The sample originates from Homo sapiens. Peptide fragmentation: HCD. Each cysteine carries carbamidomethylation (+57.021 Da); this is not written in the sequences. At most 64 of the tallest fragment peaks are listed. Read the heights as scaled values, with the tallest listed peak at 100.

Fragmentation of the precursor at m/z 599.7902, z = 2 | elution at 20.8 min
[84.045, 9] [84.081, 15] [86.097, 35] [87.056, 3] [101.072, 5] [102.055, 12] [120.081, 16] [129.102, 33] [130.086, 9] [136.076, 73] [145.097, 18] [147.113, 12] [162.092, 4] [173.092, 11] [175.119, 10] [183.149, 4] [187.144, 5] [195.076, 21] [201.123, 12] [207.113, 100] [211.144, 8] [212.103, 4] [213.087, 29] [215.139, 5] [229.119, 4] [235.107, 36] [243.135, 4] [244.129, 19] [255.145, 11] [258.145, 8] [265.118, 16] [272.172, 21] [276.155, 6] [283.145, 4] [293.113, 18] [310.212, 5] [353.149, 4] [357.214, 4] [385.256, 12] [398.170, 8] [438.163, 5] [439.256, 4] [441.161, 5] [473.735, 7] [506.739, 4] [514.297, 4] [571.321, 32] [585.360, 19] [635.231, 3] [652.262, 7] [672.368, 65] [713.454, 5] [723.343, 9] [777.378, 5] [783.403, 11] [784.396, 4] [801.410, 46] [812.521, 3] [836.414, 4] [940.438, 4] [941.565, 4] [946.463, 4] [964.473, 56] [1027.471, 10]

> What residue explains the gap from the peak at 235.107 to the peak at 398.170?
The observed gap, 163.063, agrees with the residue mass of tyrosine (Y), 163.063.

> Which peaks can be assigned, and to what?
175.119 (y1) | 272.172 (y2) | 385.256 (y3) | 514.297 (y4) | 571.321 (y5) | 672.368 (y6) | 801.410 (y7) | 964.473 (y8) | 235.107 (b2) | 398.170 (b3) | 255.145 (y2-NH3) | 783.403 (y7-H2O) | 946.463 (y8-H2O) | 473.735 (y8-H2O++) | 207.113 (a2) | 183.149 (int. IP-CO) | 211.144 (int. IP) | 215.139 (int. EI-CO) | 243.135 (int. EI) | 265.118 (int. YE-CO) | 293.113 (int. YE) | 84.045 (imm(E-H2O)) | 86.097 (imm(L/I)) | 102.055 (imm(E)) | 120.081 (imm(F)) | 136.076 (imm(Y))

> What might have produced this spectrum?
SFYETGEIPR, 0.99

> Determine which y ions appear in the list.
y1, y2, y3, y4, y5, y6, y7 and y8.